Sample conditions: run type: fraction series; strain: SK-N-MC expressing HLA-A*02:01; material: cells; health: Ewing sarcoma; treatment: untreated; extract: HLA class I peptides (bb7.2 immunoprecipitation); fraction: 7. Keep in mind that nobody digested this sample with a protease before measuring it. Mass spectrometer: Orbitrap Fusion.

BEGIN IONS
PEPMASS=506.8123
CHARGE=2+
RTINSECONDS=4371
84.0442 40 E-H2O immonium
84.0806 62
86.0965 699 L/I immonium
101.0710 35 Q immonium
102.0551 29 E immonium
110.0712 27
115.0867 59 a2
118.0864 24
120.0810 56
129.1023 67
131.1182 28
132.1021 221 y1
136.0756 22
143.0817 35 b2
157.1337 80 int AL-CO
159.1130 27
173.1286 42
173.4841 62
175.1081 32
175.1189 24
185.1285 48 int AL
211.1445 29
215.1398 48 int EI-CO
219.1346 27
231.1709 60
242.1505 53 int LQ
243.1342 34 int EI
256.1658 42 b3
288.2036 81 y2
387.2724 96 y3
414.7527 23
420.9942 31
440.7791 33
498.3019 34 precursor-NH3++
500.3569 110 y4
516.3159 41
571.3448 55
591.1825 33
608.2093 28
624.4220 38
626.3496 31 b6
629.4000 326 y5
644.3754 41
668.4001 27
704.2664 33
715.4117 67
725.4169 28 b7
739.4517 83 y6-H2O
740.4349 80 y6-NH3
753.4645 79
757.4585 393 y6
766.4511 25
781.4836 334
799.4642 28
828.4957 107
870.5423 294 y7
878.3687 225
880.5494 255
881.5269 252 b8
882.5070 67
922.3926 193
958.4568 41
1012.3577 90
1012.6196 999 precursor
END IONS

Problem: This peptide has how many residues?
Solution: 9 residues long.

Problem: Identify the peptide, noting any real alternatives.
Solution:
* AALQEIVRL, probability 0.99

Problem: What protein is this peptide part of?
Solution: tRNA (carboxymethyluridine(34)-5-O)-methyltransferase ALKBH8 (ALKBH8, Q96BT7), residues 484 to 492.